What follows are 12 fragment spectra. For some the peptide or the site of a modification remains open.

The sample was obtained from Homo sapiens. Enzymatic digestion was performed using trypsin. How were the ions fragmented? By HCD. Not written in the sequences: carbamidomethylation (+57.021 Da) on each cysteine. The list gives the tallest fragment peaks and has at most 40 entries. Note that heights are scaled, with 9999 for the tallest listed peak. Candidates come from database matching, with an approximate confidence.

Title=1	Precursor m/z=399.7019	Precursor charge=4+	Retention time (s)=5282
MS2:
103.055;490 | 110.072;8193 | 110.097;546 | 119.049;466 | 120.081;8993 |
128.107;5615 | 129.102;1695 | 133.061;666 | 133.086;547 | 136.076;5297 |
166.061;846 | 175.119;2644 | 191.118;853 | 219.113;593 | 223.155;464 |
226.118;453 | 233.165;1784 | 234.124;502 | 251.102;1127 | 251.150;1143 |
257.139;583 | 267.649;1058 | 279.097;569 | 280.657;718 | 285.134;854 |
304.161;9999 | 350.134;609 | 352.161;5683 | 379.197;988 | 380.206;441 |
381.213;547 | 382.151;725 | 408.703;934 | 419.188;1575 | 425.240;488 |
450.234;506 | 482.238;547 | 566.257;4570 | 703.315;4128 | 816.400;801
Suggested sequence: [Acetyl]-LKDYAFIHFDER
How sure: 99%
Assigned peaks: H immonium at 110.072 | F immonium at 120.081 | a1 at 128.107 | Y immonium at 136.076 | y1 at 175.119 | int(AF-CO) at 191.118 | int(AF) at 219.113 | int(IH-CO) at 223.155 | int(DY-CO) at 251.102 | int(IH) at 251.150 | int(HF-CO) at 257.139 | int(DY) at 279.097 | int(HF) at 285.134 | y2 at 304.161 | int(DYA) at 350.134 | y5^2 at 352.161 | b3-H2O at 381.213 | y6^2 at 408.703 | y3 at 419.188 | y7^2 at 482.238 | y4 at 566.257 | y5 at 703.315 | y6 at 816.400

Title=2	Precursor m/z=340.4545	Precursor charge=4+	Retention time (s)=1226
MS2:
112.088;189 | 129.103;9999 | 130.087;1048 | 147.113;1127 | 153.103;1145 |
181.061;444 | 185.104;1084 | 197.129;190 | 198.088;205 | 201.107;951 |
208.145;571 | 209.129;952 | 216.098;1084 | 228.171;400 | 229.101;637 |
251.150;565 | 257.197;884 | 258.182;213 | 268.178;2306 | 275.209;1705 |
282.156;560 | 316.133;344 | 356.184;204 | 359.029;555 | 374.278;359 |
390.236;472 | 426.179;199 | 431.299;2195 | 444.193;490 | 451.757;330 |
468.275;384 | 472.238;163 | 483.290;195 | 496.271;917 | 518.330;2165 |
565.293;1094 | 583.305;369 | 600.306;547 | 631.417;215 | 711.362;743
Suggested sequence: KRPMSQISGVKK
How sure: 99%
Assigned peaks: R-NH3 immonium at 112.088 | y1-H2O at 129.103 | y1-NH3 at 130.087 | y1 at 147.113 | y2-H2O at 257.197 | y2-NH3 at 258.182 | b2-NH3 at 268.178 | y2 at 275.209 | int(PMS) at 316.133 | b6-NH3^2 at 356.184 | y3 at 374.278 | y4 at 431.299 | int(PMSQ) at 444.193 | int(RPMS) at 472.238 | b4-NH3 at 496.271 | y5 at 518.330 | b5-NH3 at 583.305 | y6 at 631.417 | b6-NH3 at 711.362

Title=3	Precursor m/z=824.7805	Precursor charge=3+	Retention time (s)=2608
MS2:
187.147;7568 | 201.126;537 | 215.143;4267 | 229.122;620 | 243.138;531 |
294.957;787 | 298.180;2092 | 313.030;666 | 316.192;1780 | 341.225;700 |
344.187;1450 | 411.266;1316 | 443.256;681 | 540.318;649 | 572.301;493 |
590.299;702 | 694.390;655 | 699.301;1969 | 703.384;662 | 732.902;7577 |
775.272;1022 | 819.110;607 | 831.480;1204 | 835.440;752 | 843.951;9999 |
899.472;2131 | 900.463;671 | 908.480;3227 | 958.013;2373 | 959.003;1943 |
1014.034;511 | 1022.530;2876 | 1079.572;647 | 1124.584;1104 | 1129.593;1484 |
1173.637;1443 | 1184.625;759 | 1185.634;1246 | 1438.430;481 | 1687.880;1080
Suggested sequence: TITLEVEPSDTIEN[Deamidated]VKAKIQDK
How sure: 60%
Lower-ranked matches: TITLEVEPSDTIENVKAKIQ[Deamidated]DK, probability 30%
The peaks do not settle the modification site.
Assigned peaks (top candidate): a2 at 187.147 | b2 at 215.143 | y4-H2O^2 at 243.138 | b3-H2O at 298.180 | b3 at 316.192 | b4-H2O at 411.266 | y12^2 at 694.390 | precursor-NH3^3 at 819.110 | y15-NH3^2 at 835.440 | y15^2 at 843.951 | y16-H2O^2 at 899.472 | y16^2 at 908.480 | y17^2 at 958.013 | y18^2 at 1022.530 | y20^2 at 1129.593 | y10 at 1173.637

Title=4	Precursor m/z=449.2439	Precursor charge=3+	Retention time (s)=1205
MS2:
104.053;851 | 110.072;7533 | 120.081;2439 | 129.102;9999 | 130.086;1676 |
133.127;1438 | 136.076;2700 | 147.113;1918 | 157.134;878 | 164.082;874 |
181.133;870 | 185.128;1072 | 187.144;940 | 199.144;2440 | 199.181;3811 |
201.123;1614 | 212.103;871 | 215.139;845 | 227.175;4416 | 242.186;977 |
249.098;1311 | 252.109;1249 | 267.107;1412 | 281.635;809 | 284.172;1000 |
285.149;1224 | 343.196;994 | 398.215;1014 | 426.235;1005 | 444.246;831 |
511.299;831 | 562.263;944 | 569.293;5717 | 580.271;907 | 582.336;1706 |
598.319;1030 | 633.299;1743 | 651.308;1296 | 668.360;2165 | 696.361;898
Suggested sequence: [Acetyl]-ALEHSALAINHK
How sure: 99%
Assigned peaks: H immonium at 110.072 | y1-H2O at 129.102 | y1-NH3 at 130.086 | y1 at 147.113 | a2 at 199.144 | b5-H2O^2 at 281.635 | y2 at 284.172 | int(SALA) at 343.196 | y3 at 398.215 | y4 at 511.299 | b5-H2O at 562.263 | b5 at 580.271 | y5 at 582.336 | b6-H2O at 633.299 | b6 at 651.308

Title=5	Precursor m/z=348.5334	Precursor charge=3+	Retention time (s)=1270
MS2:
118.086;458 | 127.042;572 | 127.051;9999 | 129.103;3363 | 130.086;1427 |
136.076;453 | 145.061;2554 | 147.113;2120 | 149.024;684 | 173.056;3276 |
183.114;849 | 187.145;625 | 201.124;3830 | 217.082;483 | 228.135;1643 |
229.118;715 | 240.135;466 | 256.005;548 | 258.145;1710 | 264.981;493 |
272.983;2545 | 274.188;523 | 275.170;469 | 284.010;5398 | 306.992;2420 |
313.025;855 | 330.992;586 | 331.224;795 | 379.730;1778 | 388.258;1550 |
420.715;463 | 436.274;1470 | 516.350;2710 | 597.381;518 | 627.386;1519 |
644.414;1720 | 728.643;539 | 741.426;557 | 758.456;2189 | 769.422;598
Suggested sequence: GDINQKLQK
How sure: 99%
Assigned peaks: y1-H2O at 129.103 | y1-NH3 at 130.086 | a2 at 145.061 | y1 at 147.113 | b2 at 173.056 | a3 at 258.145 | y2 at 275.170 | y6^2 at 379.730 | y3 at 388.258 | y7^2 at 436.274 | y4 at 516.350 | y5-NH3 at 627.386 | y5 at 644.414 | y6-NH3 at 741.426 | y6 at 758.456 | b7 at 769.422

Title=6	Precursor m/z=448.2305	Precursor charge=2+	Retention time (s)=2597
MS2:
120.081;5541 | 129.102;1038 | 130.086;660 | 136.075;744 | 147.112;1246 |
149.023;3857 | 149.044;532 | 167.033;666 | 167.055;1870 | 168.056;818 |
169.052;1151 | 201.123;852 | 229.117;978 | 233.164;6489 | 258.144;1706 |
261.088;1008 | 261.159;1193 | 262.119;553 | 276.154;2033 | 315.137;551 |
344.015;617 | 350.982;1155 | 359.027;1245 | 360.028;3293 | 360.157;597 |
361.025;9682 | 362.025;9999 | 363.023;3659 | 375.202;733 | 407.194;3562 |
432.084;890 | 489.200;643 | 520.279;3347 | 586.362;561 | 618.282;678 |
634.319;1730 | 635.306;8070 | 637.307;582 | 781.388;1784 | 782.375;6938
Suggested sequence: IFN[Deamidated]LMEK
How sure: 99%
Assigned peaks: F immonium at 120.081 | y1-H2O at 129.102 | y1-NH3 at 130.086 | y1 at 147.112 | int(N[Deamidated]L-CO) at 201.123 | int(N[Deamidated]L) at 229.117 | a2 at 233.164 | y2-H2O at 258.144 | int(ME) at 261.088 | b2 at 261.159 | y2 at 276.154 | int(N[Deamidated]LM) at 360.157 | y3 at 407.194 | int(N[Deamidated]LME) at 489.200 | y4 at 520.279 | y5-NH3 at 618.282 | y5 at 635.306 | y6 at 782.375

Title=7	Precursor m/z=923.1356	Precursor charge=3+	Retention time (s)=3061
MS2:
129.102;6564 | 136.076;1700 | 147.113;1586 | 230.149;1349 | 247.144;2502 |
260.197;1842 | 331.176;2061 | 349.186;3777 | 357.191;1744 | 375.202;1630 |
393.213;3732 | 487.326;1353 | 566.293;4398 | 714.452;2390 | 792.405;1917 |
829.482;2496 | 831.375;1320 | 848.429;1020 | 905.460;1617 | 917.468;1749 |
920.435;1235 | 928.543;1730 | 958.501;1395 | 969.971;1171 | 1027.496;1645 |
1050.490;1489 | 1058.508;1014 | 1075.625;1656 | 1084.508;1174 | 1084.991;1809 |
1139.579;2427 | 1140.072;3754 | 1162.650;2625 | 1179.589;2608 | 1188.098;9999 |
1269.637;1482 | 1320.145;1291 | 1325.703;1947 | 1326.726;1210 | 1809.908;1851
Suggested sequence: KTYPPENKPGQSN[Deamidated]YSFVDNLNLLK
How sure: 65%
Lower-ranked matches: KTYPPENKPGQ[Deamidated]SNYSFVDNLNLLK, probability 30%
The peaks do not settle the modification site.
Assigned peaks (top candidate): y1-H2O at 129.102 | Y immonium at 136.076 | y1 at 147.113 | b2 at 230.149 | int(FV) at 247.144 | y2 at 260.197 | b3-H2O at 375.202 | b3 at 393.213 | y4 at 487.326 | int(PPENK) at 566.293 | y6 at 714.452 | y21^3 at 792.405 | y7 at 829.482 | y15-NH3^2 at 848.429 | y16^2 at 905.460 | precursor-NH3^3 at 917.468 | b16^2 at 920.435 | y8 at 928.543 | b8 at 958.501 | b17^2 at 969.971 | b18^2 at 1027.496 | y9 at 1075.625 | b19^2 at 1084.508 | y20^2 at 1139.579 | y20^2 iso1 at 1140.072 | y10 at 1162.650 | y21-NH3^2 at 1179.589 | y21^2 at 1188.098 | y22^2 at 1269.637 | y23^2 at 1320.145 | y11 at 1325.703 | y16 at 1809.908

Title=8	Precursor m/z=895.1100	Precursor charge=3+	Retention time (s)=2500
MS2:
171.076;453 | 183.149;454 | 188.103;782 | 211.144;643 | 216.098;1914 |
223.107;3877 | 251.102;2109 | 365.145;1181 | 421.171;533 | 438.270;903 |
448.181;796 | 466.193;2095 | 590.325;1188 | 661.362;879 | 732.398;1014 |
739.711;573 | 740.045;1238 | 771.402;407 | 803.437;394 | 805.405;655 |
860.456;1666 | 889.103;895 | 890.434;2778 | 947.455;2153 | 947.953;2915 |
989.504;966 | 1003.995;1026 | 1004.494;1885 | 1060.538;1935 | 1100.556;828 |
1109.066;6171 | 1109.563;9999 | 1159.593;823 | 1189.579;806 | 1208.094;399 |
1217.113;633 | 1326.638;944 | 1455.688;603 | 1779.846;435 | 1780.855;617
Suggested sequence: SYNTPLLNPVQEHEAEGAAAGGTSIR via the M+1 peak
How sure: 90%
Assigned peaks: int(PL-CO) at 183.149 | int(NT-CO) at 188.103 | int(PL) at 211.144 | int(NT) at 216.098 | a2 at 223.107 | b2 at 251.102 | b3 at 365.145 | int(PLLN) at 438.270 | b4-H2O at 448.181 | b4 at 466.193 | y6 at 590.325 | y7 at 661.362 | y8 at 732.398 | b7-H2O at 771.402 | y9 at 803.437 | y10 at 860.456 | precursor-NH3^3 at 889.103 | y18^2 at 890.434 | y19^2 at 947.455 | y19^2 iso1 at 947.953 | y11 at 989.504 | y20^2 at 1003.995 | y20^2 iso1 at 1004.494 | y12 at 1060.538 | y22-NH3^2 at 1100.556 | y22^2 at 1109.066 | y22^2 iso1 at 1109.563 | y23^2 at 1159.593 | y13 at 1189.579 | y24-NH3^2 at 1208.094 | y14 at 1326.638 | y15 at 1455.688 | y18 at 1779.846 | y18 iso1 at 1780.855

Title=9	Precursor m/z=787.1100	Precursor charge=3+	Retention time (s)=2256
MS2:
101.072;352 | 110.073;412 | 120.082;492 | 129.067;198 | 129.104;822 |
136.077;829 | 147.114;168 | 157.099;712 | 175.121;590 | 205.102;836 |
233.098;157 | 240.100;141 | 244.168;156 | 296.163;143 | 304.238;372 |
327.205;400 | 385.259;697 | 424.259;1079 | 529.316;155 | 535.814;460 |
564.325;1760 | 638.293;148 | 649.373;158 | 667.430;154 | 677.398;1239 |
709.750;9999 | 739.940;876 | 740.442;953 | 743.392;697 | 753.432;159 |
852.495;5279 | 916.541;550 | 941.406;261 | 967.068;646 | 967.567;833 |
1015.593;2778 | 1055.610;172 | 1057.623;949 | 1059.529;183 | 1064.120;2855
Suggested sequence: TMPPTKPQPPARPPPPVLPANR
How sure: 90%
Assigned peaks: Q immonium at 101.072 | y1 at 175.121 | a2 at 205.102 | b2 at 233.098 | int(PPT) at 296.163 | int(PTK) at 327.205 | int(PPTK) at 424.259 | y10^2 at 529.316 | int(PPTKPQ) at 649.373 | y19^3 at 677.398 | y20^3 at 709.750 | y14^2 at 739.940 | y14^2 iso1 at 740.442 | y21^3 at 753.432 | y16^2 at 852.495 | y17^2 at 916.541 | y18^2 at 967.068 | y18^2 iso1 at 967.567 | y19^2 at 1015.593 | y20-NH3^2 at 1055.610 | y10 at 1057.623 | y20^2 at 1064.120

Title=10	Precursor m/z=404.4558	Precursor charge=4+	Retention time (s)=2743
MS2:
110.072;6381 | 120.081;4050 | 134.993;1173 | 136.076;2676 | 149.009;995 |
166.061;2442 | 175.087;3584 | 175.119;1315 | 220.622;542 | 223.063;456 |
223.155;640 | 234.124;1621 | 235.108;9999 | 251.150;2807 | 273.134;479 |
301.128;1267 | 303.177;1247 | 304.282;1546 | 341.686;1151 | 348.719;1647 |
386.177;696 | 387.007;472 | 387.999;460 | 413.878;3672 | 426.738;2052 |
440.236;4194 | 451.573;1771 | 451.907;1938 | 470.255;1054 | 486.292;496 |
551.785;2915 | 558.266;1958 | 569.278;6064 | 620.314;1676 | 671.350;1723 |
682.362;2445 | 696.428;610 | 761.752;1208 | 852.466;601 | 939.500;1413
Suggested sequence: DFIHYSGLIEHQR
How sure: 99%
Assigned peaks: H immonium at 110.072 | F immonium at 120.081 | Y immonium at 136.076 | y1 at 175.119 | y3^2 at 220.622 | int(IH-CO) at 223.155 | a2 at 235.108 | int(IH) at 251.150 | int(HY-CO) at 273.134 | int(HY) at 301.128 | y2 at 303.177 | y5^2 at 341.686 | y10^3 at 413.878 | y7^2 at 426.738 | y3 at 440.236 | y11^3 at 451.573 | y11^3 iso1 at 451.907 | y8^2 at 470.255 | y9^2 at 551.785 | y4 at 569.278 | y10^2 at 620.314 | y5 at 682.362 | y7 at 852.466 | y8 at 939.500

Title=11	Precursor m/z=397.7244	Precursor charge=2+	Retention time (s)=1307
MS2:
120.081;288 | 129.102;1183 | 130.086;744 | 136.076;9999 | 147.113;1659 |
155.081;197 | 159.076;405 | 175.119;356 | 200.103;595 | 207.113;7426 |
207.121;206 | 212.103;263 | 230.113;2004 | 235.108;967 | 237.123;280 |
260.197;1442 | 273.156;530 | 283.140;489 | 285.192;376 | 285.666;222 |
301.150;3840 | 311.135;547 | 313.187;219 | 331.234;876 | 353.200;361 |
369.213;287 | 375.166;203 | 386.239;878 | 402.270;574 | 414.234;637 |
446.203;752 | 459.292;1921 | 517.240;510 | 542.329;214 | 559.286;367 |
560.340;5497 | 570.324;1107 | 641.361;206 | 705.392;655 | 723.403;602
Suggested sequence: AYTGAAIK
How sure: 99%
Assigned peaks: y1-H2O at 129.102 | y1-NH3 at 130.086 | Y immonium at 136.076 | y1 at 147.113 | int(TG) at 159.076 | int(GAA) at 200.103 | a2 at 207.113 | int(TGA-H2O) at 212.103 | int(TGA) at 230.113 | b2 at 235.108 | y2 at 260.197 | int(TGAA) at 301.150 | int(GAAI) at 313.187 | y3 at 331.234 | y7-H2O^2 at 353.200 | b4-H2O at 375.166 | y4 at 402.270 | b5-H2O at 446.203 | y5 at 459.292 | b6-H2O at 517.240 | y6-H2O at 542.329 | y6 at 560.340 | y7-H2O at 705.392 | y7 at 723.403

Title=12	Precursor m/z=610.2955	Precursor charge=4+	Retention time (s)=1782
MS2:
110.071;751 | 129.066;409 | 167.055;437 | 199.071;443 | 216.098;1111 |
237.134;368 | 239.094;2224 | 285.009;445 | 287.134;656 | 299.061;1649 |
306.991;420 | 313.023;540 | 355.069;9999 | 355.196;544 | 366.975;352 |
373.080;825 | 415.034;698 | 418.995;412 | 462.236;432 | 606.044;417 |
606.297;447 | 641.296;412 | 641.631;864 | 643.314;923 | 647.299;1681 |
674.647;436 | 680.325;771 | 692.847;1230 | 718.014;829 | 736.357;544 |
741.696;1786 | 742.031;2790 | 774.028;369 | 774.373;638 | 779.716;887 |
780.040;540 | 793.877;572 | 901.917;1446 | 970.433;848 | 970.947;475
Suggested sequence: TNALVHSESDVGNRTEVGNHSSK
How sure: 90%
Assigned peaks: H immonium at 110.071 | b2-NH3 at 199.071 | b2 at 216.098 | b3 at 287.134 | y13^3 at 462.236 | precursor-NH3^4 at 606.044 | y11-NH3^2 at 606.297 | y12^2 at 643.314 | y18^3 at 647.299 | y19^3 at 680.325 | y13^2 at 692.847 | y20^3 at 718.014 | y21^3 at 741.696 | y21^3 iso1 at 742.031 | y22^3 at 779.716 | y15^2 at 793.877 | y17^2 at 901.917